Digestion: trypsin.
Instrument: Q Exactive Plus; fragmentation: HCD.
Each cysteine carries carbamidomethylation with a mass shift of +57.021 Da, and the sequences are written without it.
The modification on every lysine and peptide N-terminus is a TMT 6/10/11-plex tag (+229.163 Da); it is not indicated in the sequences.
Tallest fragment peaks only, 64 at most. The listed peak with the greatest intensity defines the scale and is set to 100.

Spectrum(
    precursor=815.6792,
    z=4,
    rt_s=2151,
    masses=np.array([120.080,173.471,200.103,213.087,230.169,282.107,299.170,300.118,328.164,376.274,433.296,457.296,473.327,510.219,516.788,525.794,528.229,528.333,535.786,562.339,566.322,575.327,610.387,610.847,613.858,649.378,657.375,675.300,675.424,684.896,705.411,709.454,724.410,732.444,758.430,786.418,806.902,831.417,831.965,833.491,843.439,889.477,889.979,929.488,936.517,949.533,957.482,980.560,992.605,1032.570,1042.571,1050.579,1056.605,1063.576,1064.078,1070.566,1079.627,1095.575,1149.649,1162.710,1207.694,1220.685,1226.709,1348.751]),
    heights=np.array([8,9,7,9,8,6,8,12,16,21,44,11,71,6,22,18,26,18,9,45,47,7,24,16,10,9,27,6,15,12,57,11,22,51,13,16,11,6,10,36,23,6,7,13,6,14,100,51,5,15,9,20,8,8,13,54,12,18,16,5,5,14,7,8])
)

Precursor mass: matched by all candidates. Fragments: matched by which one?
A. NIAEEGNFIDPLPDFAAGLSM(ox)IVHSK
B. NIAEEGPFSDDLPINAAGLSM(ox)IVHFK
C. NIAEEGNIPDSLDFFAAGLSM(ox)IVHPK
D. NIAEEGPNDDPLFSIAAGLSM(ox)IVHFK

Answer: C, NIAEEGNIPDSLDFFAAGLSM(ox)IVHPK.

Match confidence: very strong, 99%
Marked peaks: immonium F = 120.080; internal-AAG = 200.103; tag ion = 230.169; internal-PDS-H2O = 282.107; internal-PDS = 300.118; y(1) = 376.274; b(2) = 457.296; y(2) = 473.327; internal-PDSLD = 528.229; b(3) = 528.333; y(3) = 610.387; y(9) 2+ = 613.858; y(10) 2+ = 649.378; b(4) = 657.375; internal-PDSLDF = 675.300; y(11) 2+ = 684.896; y(4) = 709.454; y(12) 2+ = 758.430; b(5) = 786.418; y(13) 2+ = 831.965; b(6) = 843.439; y(14) 2+ = 889.477; y(14) 2+ isotope = 889.979; a(7) = 929.488; b(7) = 957.482; y(7)-CH4SO = 992.605; a(8) = 1042.571; y(7) = 1056.605; y(18)-CH4SO 2+ = 1063.576; y(18)-CH4SO 2+ isotope = 1064.078; b(8) = 1070.566; y(18) 2+ = 1095.575; y(9)-CH4SO = 1162.710; y(9) = 1226.709